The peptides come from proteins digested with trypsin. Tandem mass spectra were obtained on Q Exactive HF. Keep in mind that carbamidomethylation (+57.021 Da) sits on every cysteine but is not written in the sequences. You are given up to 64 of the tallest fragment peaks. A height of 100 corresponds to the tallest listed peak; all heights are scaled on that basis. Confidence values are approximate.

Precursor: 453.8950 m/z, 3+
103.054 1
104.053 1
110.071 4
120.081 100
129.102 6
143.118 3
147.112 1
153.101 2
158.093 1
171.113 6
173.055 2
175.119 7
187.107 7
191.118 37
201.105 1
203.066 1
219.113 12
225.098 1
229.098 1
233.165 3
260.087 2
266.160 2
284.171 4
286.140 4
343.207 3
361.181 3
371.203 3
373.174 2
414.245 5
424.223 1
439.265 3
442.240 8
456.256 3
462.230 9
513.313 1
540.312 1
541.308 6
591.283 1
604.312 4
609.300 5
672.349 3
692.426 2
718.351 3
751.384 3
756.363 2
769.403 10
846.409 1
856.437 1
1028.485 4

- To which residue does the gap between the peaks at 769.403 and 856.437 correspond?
  The residue matching the gap of 87.034 is serine (S), residue mass 87.032.

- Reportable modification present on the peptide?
  Nope.

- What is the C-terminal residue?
  Lysine, symbol K.

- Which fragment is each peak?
  y1 (147.11), y2 (284.17), y3 (371.20), y4 (442.24), y5 (541.31), y6 (672.35), y7 (769.40), y8 (856.44), y10 (1028.49), b2 (219.11), b6 (591.28), y1-H2O (129.10), y2-H2O (266.16), y7-H2O (751.38), b2-H2O (201.11), a2 (191.12), internal LG-CO (143.12), internal LG (171.11), internal GD (173.06), internal DS (203.07), internal SH (225.10), internal PM (229.10), internal GDS (260.09), internal LGD (286.14), internal LGDS (373.17), Imm-M (104.05), Imm-H (110.07), Imm-F (120.08)

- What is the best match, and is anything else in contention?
  AFLGDSPMVASHK
Chance of being right: 99%
Probable co-eluting peptide: RGLEFDQVAPAR, charge 3, m/z 453.58; its peaks: y1 (175.12), y3 (343.21), y4 (414.25), b4 (456.26), y5 (513.31), b6 (718.35), b7 (846.41)